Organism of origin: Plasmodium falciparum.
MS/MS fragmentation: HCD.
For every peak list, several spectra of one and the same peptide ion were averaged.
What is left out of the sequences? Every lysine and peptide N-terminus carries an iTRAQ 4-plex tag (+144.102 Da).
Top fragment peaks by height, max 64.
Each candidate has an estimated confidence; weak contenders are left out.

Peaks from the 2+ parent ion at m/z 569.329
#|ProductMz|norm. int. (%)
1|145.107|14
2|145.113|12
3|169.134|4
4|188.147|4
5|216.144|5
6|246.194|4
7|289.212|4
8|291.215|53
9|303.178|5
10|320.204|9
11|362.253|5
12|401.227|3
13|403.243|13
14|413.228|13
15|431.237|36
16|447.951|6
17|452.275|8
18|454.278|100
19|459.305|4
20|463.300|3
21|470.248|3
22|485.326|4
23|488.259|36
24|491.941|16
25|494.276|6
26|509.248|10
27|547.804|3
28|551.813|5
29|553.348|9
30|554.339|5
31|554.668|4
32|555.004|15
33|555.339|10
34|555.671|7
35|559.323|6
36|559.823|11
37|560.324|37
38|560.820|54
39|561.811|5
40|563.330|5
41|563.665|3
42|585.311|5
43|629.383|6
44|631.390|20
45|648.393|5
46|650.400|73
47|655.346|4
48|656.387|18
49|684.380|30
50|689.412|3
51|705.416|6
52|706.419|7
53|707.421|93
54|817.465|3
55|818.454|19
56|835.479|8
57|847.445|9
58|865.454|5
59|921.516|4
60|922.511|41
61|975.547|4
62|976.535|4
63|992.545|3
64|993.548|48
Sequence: ASQGPVYK - very strong
Chemical formula: C46[13C]6H84N12[15N]2O14; Calculated mass: 1136.6433 Da; Explained intensity: 69%; Residues whose order the peaks leave open: none
Peak identities:
145.107  cleaved tag
216.144  b1
291.215  y1
303.178  b2
403.243  a3
413.228  b3-H2O
431.237  b3
454.278  y2
470.248  b4-H2O
488.259  b4
553.348  y3
560.324  p-H2O++
560.820  p-NH3++
585.311  b5
650.400  y4
656.387  a6
684.380  b6
707.421  y5
818.454  y6-NH3
835.479  y6
847.445  b7
922.511  y7